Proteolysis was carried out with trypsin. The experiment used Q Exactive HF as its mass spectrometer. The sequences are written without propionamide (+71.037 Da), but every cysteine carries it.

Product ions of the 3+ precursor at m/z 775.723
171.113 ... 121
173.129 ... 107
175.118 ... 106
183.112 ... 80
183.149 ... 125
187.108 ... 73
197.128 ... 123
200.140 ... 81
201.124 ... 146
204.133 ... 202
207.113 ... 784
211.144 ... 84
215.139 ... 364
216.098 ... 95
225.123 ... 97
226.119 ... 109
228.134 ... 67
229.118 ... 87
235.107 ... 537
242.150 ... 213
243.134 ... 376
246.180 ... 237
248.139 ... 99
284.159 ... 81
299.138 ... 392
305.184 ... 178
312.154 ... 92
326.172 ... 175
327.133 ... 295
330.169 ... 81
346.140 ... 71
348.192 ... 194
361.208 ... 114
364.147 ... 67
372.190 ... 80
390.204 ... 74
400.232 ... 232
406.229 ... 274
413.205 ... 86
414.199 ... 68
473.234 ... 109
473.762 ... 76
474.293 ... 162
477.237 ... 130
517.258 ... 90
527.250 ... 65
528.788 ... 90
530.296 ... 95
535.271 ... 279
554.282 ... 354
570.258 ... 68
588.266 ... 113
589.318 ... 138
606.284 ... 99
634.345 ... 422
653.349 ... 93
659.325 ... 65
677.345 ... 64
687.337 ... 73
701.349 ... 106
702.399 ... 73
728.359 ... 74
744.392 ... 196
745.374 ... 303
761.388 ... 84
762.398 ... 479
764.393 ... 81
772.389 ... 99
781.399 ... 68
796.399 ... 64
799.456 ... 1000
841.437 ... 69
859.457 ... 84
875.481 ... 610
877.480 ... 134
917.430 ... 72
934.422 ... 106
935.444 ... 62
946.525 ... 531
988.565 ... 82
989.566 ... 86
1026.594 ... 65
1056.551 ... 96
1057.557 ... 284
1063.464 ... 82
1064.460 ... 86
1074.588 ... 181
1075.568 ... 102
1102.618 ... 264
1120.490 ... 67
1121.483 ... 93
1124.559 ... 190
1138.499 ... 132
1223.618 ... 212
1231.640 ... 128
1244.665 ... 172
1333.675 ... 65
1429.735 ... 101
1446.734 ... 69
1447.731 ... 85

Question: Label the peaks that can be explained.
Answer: 246.180 y2, 361.208 y3, 474.293 y4, 589.318 y5, 702.399 y6, 799.456 y7, 400.232 y7^2+, 946.525 y8, 473.762 y8^2+, 1074.588 y9, 1244.665 y11, 243.134 b2, 390.204 b3, 606.284 b5, 934.422 b8, 1138.499 b10, 1057.557 y9-NH3, 528.788 y9-H2O^2+, 744.392 y13-H2O^2+, 225.123 b2-H2O, 372.190 b3-H2O, 473.234 b4-H2O, 588.266 b5-H2O, 687.337 b6-H2O, 1063.464 b9-H2O, 1064.460 b9-NH3, 1120.490 b10-H2O, 1121.483 b10-NH3, 215.139 a2, 326.172 internal PLD, 346.140 internal FTD-H2O, 364.147 internal FTD, 477.237 internal LFTD, 554.282 internal PLDLD, 653.349 internal PLDLDV

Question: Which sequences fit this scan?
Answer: ELFTDVDNFGIQFPLDLDVK [almost certain, 99%]

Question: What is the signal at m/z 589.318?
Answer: m/z: 589.318 | Ion: y5 | Description: the last 5 residues (DLDVK), charge 1+